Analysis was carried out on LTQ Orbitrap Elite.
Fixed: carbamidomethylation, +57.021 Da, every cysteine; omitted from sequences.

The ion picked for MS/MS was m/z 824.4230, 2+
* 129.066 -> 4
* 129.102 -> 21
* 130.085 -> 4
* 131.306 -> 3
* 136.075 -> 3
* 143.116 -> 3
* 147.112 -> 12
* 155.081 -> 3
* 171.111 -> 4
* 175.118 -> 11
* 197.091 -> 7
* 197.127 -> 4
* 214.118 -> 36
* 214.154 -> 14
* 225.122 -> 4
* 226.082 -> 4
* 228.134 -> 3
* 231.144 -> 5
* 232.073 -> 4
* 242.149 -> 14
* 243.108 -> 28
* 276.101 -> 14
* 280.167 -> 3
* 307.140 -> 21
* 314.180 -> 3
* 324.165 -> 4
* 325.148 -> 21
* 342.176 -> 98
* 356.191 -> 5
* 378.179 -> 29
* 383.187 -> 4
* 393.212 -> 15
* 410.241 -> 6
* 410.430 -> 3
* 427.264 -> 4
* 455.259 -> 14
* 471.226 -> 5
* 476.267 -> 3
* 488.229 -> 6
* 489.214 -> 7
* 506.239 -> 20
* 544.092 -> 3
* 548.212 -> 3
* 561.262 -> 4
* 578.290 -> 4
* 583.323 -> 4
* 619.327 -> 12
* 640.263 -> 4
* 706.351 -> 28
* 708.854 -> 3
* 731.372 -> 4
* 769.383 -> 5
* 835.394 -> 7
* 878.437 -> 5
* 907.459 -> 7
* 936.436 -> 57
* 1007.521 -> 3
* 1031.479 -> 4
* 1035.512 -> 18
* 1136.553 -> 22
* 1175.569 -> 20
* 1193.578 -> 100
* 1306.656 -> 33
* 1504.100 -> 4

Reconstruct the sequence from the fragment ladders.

From precursor m/z 824.4230 and charge 2+, the neutral mass comes to 1646.831 Da.

From a start of water plus a proton (19.018), the y ions read from the C-terminal end:
y1 147.112: +128.094 = K
y2 307.140: +160.028 = C(+57.02)
y3 378.179: +71.039 = A
y4 506.239: +128.060 = Q
y5 619.327: +113.088 = L/I
y6 706.351: +87.024 = S
y7 835.394: +129.043 = E
y8 936.436: +101.042 = T
y9 1035.512: +99.076 = V
y10 1136.553: +101.041 = T
y11 1193.578: +57.025 = G
y12 1306.656: +113.078 = L/I
Delta (MH+ - last y): 341.18 = an unresolved gap

Start at 1.007 (a proton) and follow the b series from the N-terminus:
b2 214.118: +213.111 = a gap that may be G + R, or N + V (this step gives no order)
b3 342.176: +128.058 = Q
b4 455.259: +113.083 = L/I

These steps get as far as [213.111]QLGTVTESLQACK, leaving the gaps open. Any L could be I.

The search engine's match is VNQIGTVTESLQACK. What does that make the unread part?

VN weighs 213.111, for the gap of 213.111.
The whole peptide comes to 1646.830 Da, against 1646.831 measured.

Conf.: 99%
Peaks accounted for:
y1-H2O: 129.10
y1-NH3: 130.09
int(IG-CO): 143.12
y1: 147.11
int(IG): 171.11
b2-NH3: 197.09
b2: 214.12
int(QI-CO): 214.15
int(AC): 232.07
int(QI): 242.15
int(NQ): 243.11
y2: 307.14
a3: 314.18
b3-H2O: 324.17
b3-NH3: 325.15
b3: 342.18
int(NQI): 356.19
y3: 378.18
a4: 427.26
b4: 455.26
y4-H2O: 488.23
y4-NH3: 489.21
y4: 506.24
y5: 619.33
y6: 706.35
y13-H2O²⁺: 708.85
y7: 835.39
y8: 936.44
y9: 1035.51
y10: 1136.55
y11-H2O: 1175.57
y11: 1193.58
y12: 1306.66